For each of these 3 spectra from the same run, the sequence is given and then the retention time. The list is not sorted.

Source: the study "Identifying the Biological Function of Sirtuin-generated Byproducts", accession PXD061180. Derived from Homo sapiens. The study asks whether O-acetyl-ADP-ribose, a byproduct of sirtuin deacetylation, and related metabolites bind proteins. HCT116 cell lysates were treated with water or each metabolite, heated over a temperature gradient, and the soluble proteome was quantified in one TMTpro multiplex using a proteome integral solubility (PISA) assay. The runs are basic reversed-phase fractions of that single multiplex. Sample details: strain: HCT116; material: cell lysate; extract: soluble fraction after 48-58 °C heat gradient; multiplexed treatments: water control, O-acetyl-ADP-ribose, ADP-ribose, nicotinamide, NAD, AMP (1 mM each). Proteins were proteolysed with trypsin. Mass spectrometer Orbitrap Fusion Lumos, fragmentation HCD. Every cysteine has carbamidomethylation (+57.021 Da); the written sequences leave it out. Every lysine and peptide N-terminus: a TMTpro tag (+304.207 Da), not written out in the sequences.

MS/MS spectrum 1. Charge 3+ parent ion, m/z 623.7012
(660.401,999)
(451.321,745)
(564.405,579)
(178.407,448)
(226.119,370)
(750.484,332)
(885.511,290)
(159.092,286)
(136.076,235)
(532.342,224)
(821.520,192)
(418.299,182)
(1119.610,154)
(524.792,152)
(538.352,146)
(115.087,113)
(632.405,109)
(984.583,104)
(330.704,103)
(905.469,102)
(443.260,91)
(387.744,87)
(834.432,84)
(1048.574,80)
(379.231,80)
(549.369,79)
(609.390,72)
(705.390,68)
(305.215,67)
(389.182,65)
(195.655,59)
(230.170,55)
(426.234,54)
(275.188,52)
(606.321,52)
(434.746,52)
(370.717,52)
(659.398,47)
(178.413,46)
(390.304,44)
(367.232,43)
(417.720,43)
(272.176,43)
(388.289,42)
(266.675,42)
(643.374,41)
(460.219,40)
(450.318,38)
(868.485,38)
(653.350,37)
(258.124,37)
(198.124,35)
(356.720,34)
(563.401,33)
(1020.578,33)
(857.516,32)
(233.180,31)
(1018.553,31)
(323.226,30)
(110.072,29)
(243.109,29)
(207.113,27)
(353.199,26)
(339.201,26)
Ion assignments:
- y1, 451.321
- y2, 564.405
- y3, 750.484
- y4, 821.520
- y5, 984.583
- b1, 418.299
- b2, 532.342
- b3, 660.401
- b5, 885.511
- b6, 1048.574
- b7, 1119.610
- y3-NH3(2+), 367.232
- b3-NH3, 643.374
- b5-NH3, 868.485
- a1, 390.304
- a3, 632.405
- a5, 857.516
- a6, 1020.578
- int. QP-CO, 198.124
- int. QP, 226.119
- int. NQ, 243.109
- int. AW, 258.124
- int. PQY, 389.182
- int. PQYA, 460.219
- Imm-Y, 136.076
- Imm-W, 159.092
- whole tag, 305.215
Match: INQPQYAWLK - 99%
RT (min): 60.3

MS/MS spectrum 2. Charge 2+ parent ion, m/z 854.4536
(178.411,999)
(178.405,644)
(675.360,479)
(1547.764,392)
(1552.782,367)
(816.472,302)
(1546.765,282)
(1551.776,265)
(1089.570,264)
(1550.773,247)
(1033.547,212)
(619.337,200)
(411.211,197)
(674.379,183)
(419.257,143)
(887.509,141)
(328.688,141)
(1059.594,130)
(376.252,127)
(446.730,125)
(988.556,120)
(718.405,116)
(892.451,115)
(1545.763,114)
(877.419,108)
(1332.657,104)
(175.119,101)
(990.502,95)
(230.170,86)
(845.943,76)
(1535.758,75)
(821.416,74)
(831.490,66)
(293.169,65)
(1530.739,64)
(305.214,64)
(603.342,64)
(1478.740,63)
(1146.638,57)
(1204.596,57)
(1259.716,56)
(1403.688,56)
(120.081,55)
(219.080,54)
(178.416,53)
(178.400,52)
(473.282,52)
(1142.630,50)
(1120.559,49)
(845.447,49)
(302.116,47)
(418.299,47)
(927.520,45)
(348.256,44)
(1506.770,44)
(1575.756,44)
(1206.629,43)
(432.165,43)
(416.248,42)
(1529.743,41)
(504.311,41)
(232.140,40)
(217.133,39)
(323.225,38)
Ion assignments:
- y1, 175.119
- y5, 675.360
- y7, 877.419
- y8, 990.502
- y9, 1089.570
- y10, 1204.596
- y11, 1332.657
- b1, 376.252
- b2, 504.311
- b3, 619.337
- b4, 718.405
- b5, 831.490
- b7, 1033.547
- b8, 1146.638
- b9, 1259.716
- y3-NH3, 432.165
- a1, 348.256
- p-H2O(2+), 845.447
- p-NH3(2+), 845.943
- whole tag, 305.214
Match: AQDVISDLLCNR - 99%
RT (min): 77.9

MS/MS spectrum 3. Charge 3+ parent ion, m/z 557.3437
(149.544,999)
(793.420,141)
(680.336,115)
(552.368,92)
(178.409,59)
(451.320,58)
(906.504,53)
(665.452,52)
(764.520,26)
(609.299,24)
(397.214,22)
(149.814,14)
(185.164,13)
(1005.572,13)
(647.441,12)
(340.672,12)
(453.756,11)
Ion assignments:
- y1, 451.320
- y2, 552.368
- y3, 665.452
- y4, 764.520
- b3, 609.299
- b4, 680.336
- b5, 793.420
- b6, 906.504
- b7, 1005.572
- y3-H2O, 647.441
Match: CSGAIIVLTK - 99%
RT (min): 59.0